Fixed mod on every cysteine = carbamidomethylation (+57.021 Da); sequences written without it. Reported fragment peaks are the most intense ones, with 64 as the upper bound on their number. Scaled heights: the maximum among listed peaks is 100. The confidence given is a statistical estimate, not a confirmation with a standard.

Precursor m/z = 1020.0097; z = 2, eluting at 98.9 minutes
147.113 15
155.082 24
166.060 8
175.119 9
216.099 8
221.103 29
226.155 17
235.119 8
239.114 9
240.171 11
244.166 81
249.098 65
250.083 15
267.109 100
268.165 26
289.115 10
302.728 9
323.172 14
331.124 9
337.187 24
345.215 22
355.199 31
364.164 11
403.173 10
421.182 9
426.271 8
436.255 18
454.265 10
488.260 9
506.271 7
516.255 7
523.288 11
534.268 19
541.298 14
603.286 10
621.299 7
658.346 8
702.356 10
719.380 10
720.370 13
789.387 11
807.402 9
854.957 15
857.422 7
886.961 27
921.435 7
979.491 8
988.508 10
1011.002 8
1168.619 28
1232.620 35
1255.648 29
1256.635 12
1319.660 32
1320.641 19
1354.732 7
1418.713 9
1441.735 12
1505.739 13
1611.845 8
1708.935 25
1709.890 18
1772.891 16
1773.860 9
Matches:
1. EHPGLSVSPTLSDNM(ox)LTPK - near certain, 99%
Calculated monoisotopic mass: 2038.0041 Da | Matched intensity: 72% | Backbone bonds with an ion: 12 of 18 | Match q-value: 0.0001 | Protein: Complex I-B14.7 (nduf-11, Q17512) | Neutral mass: 2038.005 Da | Residues the ladder does not order: E1-H2, P9-L11, S12-D13, N14-L16
Interpreted peaks: 267.109: b2+, 244.166: y2+, 249.098: b2-H2O+, 1232.620: y11+, 1319.660: y12+, 355.199: int. PGLS, 1255.648: y12-CH4SO+, 1168.619: y11-CH4SO+, 886.961: y17++, 268.165: int. PGL, 155.082: int. PG, 345.215: y3+, 1320.641: b13+, 534.268: b5+, 226.155: y2-H2O+, 1772.891: y17+, 854.957: y17-CH4SO++, 147.113: y1+, 541.298: int. PGLSVS, 720.370: b7+, 1505.739: y14+, 364.164: b3+, 789.387: b8-H2O+, 454.265: int. PGLSV, 719.380: y6+, 702.356: b7-H2O+, 403.173: b4-H2O+, 603.286: b6-H2O+, 239.114: a2+, 807.402: b8+, 421.182: b4+, 1418.713: y13+, 235.119: int. HP, 1011.002: parent-H2O++, 506.271: a5+, 516.255: b5-H2O+, 621.299: b6+, 921.435: y8+

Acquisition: The study covers Caenorhabditis elegans and Homo sapiens. Cleavage enzyme: trypsin. For these measurements the instrument was Q Exactive HF and fragmentation was done by HCD.